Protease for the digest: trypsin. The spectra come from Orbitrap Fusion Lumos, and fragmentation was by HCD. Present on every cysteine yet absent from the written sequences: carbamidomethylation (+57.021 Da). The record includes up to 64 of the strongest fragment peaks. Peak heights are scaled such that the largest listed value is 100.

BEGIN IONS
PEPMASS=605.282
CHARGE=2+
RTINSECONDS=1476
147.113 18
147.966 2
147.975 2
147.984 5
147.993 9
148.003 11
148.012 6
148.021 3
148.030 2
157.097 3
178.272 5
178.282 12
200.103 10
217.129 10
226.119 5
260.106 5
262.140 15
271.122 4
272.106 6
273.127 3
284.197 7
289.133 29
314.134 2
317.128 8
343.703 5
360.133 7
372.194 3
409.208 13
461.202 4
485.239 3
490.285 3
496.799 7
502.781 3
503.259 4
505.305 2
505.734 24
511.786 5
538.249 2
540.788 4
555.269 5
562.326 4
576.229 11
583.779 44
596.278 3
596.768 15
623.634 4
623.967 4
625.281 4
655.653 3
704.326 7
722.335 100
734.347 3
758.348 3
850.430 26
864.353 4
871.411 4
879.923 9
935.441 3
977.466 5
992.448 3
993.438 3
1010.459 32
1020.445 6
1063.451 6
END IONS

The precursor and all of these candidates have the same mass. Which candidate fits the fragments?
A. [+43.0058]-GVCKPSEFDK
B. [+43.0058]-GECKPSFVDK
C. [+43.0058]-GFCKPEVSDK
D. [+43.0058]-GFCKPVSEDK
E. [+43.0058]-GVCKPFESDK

The answer is [+43.0058]-GVCKPSEFDK, option A. For the b and y ions, the match counts are 13 for A, 4 for B, 4 for C, 4 for D and 11 for E.

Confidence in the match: 0.85
Matched peaks:
- y1, 147.113
- b2, 200.103
- int. VC, 260.106
- y2, 262.140
- int. CK, 289.133
- int. PSE, 314.134
- b3, 360.133
- y3, 409.208
- int. PSEF, 461.202
- y8^2+, 505.734
- y4, 538.249
- y9^2+, 555.269
- int. PSEFD, 576.229
- p-18^2+, 596.278
- p-17^2+, 596.768
- y5, 625.281
- y6-18, 704.326
- y6, 722.335
- y7, 850.430
- y8-18, 992.448
- y8-17, 993.438
- y8, 1010.459
- b9, 1063.451